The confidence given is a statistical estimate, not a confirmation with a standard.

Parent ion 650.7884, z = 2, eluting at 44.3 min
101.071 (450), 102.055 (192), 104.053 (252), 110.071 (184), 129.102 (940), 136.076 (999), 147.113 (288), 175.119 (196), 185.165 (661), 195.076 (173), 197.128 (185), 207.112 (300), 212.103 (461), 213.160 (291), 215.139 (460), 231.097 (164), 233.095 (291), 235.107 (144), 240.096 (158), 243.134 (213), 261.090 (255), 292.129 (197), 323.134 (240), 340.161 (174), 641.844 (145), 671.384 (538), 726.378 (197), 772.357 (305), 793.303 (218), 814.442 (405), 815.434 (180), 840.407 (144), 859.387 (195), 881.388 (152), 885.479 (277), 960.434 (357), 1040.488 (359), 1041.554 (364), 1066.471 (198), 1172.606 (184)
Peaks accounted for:
| m/z | ion |
|---|---|
| 147.113 | y(1) +K |
| 840.407 | y(7) |
| 1040.488 | y(9) +AE |
| 261.090 | b(2) +ME |
| 129.102 | y(1)-H2O |
| 233.095 | a(2) |
| 102.055 | imm(E) |
| 104.053 | imm(M) |
| 136.076 | imm(Y) |
Proposed peptides:
1. MEAENDSTYIK: 75%
2. anything else: 25%
Measured neutral mass: 1299.562 Da

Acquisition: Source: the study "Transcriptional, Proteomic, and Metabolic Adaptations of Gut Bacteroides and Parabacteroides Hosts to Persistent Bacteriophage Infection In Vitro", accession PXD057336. Digestion: trypsin. Fragment spectra were generated by HCD and measured on Orbitrap Exploris 480.